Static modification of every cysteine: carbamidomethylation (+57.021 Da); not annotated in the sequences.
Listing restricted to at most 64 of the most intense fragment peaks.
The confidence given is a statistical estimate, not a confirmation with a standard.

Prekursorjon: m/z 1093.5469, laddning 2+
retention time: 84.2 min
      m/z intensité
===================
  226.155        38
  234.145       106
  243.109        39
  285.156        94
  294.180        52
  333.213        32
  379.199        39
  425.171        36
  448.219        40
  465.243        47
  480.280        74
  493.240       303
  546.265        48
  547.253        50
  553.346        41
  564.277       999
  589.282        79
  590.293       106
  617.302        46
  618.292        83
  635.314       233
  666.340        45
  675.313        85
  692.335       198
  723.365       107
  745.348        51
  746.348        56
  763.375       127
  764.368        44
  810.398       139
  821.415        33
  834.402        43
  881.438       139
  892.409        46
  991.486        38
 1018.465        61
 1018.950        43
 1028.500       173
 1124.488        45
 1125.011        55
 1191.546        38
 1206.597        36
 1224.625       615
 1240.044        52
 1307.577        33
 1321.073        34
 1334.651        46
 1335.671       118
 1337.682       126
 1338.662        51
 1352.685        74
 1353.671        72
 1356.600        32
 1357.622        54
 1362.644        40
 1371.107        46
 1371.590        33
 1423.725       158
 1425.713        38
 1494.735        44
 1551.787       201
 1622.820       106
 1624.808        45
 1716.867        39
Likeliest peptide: (pyro)-QPIGNAAGAAQPVFASGGEFVSK
Match confidence: 99%
Runners-up: none
Mods: cyclisation to pyroglutamate on the N-terminus
Precursor error: -0.5 ppm
Share of listed intensity explained: 74%
Bond coverage: 16 of 22
Protein's organism: Ectocarpus siliculosus
Residues whose order the peaks leave open: Q1-G4, P12-V13, G18-E19, S22-K23
Fragment ions:
ion	m/z
y2	234.145
y3	333.213
y4	480.280
y6	666.340
y7	723.365
y8	810.398
y9	881.438
y10	1028.500
y12	1224.625
y13	1352.685
y14	1423.725
y16	1551.787
y17	1622.820
b4	379.199
b5	493.240
b6	564.277
b7	635.314
b8	692.335
b9	763.375
b10	834.402
y13-NH3	1335.671
b6-H2O	546.265
b6-NH3	547.253
b7-H2O	617.302
b7-NH3	618.292
b8-NH3	675.313
b9-NH3	746.348
a3	294.180
a5	465.243
internal GNA	243.109
internal IGN	285.156

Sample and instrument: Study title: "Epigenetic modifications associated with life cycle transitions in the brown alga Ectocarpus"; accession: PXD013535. Organism: Ectocarpus siliculosus. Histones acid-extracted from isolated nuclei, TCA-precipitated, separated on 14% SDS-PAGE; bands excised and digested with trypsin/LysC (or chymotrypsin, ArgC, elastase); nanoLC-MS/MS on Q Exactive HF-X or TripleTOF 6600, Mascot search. Sample details: strain: Ec32; material: histones from isolated nuclei; extract: acid-extracted histones, SDS-PAGE gel band, protease digest. Peptides were produced with trypsin as the protease. Acquisition: HCD on Q Exactive HF-X.